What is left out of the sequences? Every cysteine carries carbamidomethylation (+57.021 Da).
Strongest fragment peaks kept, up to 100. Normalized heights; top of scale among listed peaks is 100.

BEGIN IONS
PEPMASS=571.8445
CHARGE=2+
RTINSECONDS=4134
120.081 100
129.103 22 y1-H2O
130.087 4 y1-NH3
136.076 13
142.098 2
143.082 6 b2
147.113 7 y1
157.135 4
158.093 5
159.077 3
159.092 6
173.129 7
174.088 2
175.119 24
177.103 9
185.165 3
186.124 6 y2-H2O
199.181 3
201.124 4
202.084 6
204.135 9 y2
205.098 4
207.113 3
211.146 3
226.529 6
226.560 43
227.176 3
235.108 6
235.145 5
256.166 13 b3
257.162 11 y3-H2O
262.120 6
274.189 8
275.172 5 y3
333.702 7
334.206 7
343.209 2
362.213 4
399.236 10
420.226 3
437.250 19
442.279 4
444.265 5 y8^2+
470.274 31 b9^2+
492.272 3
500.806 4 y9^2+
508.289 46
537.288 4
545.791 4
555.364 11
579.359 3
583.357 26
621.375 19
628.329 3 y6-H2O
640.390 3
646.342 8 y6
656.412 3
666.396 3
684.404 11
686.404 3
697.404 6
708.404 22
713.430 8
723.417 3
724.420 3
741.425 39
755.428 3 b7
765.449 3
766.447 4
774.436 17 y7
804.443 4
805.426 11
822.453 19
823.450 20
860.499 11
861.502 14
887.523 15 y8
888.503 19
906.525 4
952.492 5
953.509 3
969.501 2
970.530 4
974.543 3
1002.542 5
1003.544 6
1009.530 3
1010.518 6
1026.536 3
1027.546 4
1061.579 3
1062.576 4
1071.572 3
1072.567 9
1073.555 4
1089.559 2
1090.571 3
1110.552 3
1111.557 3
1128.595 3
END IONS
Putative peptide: AAILKEEIAGK
Est. probability: 0.90
Molecular formula: C51H91N13O16
Calculated mass: 1141.6707 Da
Precursor error: +3.3 ppm
Backbone bonds with an ion: 8 of 10
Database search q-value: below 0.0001
Protein match: Diguanylate cyclase (GGDEF) domain-containing protein (Ferpe_0872, H9UBU3)
Location: 358-368
Protein's organism: Fervidobacterium pennivorans

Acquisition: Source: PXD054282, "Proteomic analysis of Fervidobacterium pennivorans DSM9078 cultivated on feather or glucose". The specimen is from Fervidobacterium pennivorans DSM 9078. Recorded for this sample: strain: DSM 9078; genome: CP003260. The proteins were cleaved with trypsin. The mass spectrometer was Orbitrap Exploris 480.